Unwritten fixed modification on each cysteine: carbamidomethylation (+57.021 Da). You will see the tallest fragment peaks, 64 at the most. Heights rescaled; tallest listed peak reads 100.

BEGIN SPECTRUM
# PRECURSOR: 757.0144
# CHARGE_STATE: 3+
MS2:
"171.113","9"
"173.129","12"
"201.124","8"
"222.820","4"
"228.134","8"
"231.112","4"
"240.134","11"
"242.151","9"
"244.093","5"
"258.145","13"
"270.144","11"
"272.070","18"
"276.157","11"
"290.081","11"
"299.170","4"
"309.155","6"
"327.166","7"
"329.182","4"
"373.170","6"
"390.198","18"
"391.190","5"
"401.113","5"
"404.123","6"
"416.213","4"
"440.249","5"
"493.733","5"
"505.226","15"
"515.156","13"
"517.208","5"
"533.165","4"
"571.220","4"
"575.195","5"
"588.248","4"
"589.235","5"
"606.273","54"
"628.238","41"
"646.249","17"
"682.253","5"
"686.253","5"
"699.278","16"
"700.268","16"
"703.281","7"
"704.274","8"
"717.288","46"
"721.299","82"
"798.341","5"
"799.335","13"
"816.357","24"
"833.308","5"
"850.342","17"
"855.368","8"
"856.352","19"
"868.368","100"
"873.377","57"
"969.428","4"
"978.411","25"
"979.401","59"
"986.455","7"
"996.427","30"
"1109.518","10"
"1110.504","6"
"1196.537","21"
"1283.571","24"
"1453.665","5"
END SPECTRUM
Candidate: ECENLAVGLSSLQFN(+0.98)TDNEK (99%)
Calculated monoisotopic mass: 2268.0216 Da
Explained intensity: 88%
Bonds covered: 16 of 19
Precursor neutral mass: 2268.021 Da
Fragment matches: 171.113 [int(AV)], 173.129 [int(LS-28)], 201.124 [int(LS)], 228.134 [int(NL)], 242.151 [int(LQ)], 244.093 [int(EN)], 258.145 [y2-18], 272.070 [b2-18], 276.157 [y2], 290.081 [b2], 299.170 [int(NLA)], 329.182 [int(SLQ)], 373.170 [y3-17], 390.198 [y3], 401.113 [b3-18], 404.123 [int(CEN)], 416.213 [int(SSLQ)], 505.226 [y4], 515.156 [b4-18], 517.208 [int(CENL)], 533.165 [b4], 606.273 [y5], 628.238 [b5-18], 646.249 [b5], 699.278 [b6-18], 700.268 [b6-17], 703.281 [y6-18], 704.274 [y6-17], 717.288 [b6], 721.299 [y6], 798.341 [b7-18], 799.335 [b7-17], 816.357 [b7], 855.368 [b8-18], 856.352 [b8-17], 868.368 [y7], 873.377 [b8], 969.428 [b9-17], 978.411 [y8-18], 979.401 [y8-17], 986.455 [b9], 996.427 [y8], 1109.518 [y9], 1196.537 [y10], 1283.571 [y11], 1453.665 [y13]

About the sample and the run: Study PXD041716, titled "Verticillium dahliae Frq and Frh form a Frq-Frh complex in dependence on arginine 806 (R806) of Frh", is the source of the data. Sample species: Verticillium dahliae JR2. Conditions of this sample: strain: JR2; material: mycelium; medium: simulated xylem medium; time: 2 days; extract: GFP pull-down eluate. The proteins had been digested by trypsin. The mass spectrometer was Q Exactive HF. The software merged each recognised isotope cluster into one peak at charge 1.